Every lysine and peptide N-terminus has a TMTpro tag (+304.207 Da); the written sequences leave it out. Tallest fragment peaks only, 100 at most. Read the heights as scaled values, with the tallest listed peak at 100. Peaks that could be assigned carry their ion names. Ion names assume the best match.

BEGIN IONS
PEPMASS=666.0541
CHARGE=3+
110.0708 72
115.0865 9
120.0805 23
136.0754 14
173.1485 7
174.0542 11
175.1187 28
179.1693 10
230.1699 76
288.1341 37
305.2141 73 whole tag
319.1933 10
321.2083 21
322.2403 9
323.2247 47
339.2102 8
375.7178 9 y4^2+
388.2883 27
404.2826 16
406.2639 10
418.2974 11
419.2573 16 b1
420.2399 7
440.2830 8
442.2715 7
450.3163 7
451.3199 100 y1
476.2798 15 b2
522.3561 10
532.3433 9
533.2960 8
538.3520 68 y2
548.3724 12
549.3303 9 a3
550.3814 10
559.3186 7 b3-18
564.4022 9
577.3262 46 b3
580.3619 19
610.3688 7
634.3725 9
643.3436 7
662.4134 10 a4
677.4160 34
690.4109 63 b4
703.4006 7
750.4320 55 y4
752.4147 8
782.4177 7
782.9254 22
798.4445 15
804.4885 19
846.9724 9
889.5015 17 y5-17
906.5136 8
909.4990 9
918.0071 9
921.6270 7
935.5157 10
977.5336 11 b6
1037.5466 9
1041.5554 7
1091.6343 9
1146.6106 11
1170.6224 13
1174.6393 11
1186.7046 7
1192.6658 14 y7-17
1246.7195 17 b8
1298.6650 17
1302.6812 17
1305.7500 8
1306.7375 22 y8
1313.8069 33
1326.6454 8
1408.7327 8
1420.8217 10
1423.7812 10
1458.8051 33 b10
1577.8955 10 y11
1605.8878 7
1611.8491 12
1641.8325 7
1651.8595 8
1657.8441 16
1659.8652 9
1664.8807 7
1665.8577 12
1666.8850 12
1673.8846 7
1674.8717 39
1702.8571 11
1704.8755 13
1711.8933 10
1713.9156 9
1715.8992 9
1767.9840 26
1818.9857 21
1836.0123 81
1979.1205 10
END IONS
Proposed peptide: NGTLPW[Trp->Kynurenin]LRPDSK - probable, 90%
Elemental formula: C77[13C]14H148N20[15N]4O25
Calculated monoisotopic mass: 1995.1399 Da
Intensity explained: 32%
Cleavages seen: 8 of 11
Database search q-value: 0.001
Neutral mass: 1995.140 Da
Order taken from the database: P5-W6, L7-R8, P9-D10

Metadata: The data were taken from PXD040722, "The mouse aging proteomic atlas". Organism: Mus musculus. Conditions of this sample: strain: C57BL/6J; genotype: wild type; mixed in run: ages 6, 15, 24 and 30 months. Enzyme: trypsin. For these measurements the instrument was Orbitrap Fusion Lumos.